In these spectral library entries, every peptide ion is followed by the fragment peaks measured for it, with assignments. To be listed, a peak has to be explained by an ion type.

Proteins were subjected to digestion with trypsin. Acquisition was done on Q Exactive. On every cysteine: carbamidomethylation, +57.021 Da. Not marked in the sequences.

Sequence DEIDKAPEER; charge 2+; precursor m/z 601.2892
175.119 51 y1
217.082 47 a2
244.128 18 internal DK
245.077 100 b2
304.161 48 y2
530.258 92 y4
672.319 3 b6
729.391 58 y6
844.417 80 y7
Conf.: firm, 99%

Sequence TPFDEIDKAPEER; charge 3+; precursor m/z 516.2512
171.112 34 a2
175.119 100 y1
199.108 14 b2
265.632 29 y4²⁺
304.161 31 y2
530.256 93 y4
601.292 69 y5
674.820 5 y11²⁺
729.382 5 y6
844.414 14 y7
Conf.: firm, 99%